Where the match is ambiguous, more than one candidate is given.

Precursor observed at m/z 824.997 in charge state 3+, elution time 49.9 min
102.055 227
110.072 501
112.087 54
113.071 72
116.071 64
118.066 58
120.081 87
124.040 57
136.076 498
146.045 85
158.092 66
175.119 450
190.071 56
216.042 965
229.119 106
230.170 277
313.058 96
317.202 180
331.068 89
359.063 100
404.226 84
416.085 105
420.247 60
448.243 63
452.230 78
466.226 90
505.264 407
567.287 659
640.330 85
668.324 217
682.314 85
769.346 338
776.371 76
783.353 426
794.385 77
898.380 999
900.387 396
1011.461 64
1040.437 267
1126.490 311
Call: (tmt)-SMGYDDLDY(ph)GM(ox)MSDYGTAR, probability 95%
Modifications: a TMT 6/10/11-plex tag on the N-terminus, phosphorylation on Y9 and oxidation on M11
Elemental formula: C97[13C]4H151N23[15N]O40PS3
Theoretical neutral mass: 2471.9524 Da
Explained intensity: 79%
Cleavages seen: 14 of 18
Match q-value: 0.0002
Taxon: Homo sapiens
Precursor neutral mass: 2471.969 Da
Residues whose order the peaks leave open: Y9-M11, G16-A18
Ion assignments: 112.087 immonium R-NH3, 136.076 immonium Y, 158.092 y1-NH3, 175.119 y1, 216.042 immonium Y(ph), 229.119 internal DL, 230.170 cleaved tag, 317.202 b1, 331.068 internal DY(ph)-CO, 359.063 internal DY(ph), 404.226 y4, 416.085 internal DY(ph)G, 420.247 a2, 448.243 b2, 505.264 b3, 567.287 y5, 640.330 a4, 668.324 b4, 682.314 y6, 769.346 y7, 783.353 b5, 898.380 b6, 900.387 y8, 1011.461 b7, 1126.490 b8

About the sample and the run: The sample is from Homo sapiens. Tryptic digestion, phosphotyrosine immunoprecipitation followed by IMAC enrichment; label-free LC-MS/MS on a Q Exactive. Recorded for this sample: material: epithelial cells; health: HER2-positive breast cancer; extract: phosphotyrosine immunoprecipitation and IMAC phosphopeptide enrichment. Cleavage enzyme: trypsin. Instrument: Q Exactive, HCD.